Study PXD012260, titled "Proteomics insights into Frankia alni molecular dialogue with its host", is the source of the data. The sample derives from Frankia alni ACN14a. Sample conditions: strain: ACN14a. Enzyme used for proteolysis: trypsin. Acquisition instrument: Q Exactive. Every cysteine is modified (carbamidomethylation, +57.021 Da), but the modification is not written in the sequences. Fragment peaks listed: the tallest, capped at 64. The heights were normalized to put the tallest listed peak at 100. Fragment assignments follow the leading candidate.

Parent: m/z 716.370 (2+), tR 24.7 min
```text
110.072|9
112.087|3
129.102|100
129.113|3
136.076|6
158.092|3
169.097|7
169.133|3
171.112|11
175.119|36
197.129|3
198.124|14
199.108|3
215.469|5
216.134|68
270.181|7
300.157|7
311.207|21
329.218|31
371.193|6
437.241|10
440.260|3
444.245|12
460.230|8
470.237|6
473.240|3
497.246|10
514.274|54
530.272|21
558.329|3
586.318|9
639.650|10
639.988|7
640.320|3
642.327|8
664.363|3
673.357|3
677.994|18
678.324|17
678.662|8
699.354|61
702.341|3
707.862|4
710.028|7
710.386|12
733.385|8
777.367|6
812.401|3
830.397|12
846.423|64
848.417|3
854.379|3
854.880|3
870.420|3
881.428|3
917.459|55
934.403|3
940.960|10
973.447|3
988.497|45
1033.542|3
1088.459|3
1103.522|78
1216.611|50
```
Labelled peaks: 175.119 [y1 +R]; 514.274 [y5]; 642.327 [y6 +Q]; 699.354 [y7 +G]; 846.423 [y8 +F]; 917.459 [y9 +A]; 988.497 [y10 +A]; 1103.522 [y11 +D]; 1216.611 [y12 +I]; 216.134 [b2 +SK]; 329.218 [b3 +I]; 444.245 [b4 +D]; 586.318 [b6 +AA]; 733.385 [b7 +F]; 158.092 [y1-NH3]; 497.246 [y5-NH3]; 198.124 [b2-H2O]; 199.108 [b2-NH3]; 311.207 [b3-H2O]; 558.329 [a6]; 707.862 [parent-NH3²⁺]; 300.157 [internal IDA]; 371.193 [internal IDAA]; 112.087 [immonium R-NH3]; 129.113 [immonium R]
Hits: {"SKIDAAFGQPGANR": 0.99}
Mods: none
Elemental formula: C61H98N20O20
Monoisotopic mass: 1430.7266 Da
Explained intensity: 65%
Bonds covered: 9 of 13
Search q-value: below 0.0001
Organism: Frankia alni
Neutral mass: 1430.725 Da
Residues whose order the peaks leave open: S1-K2, P10-N13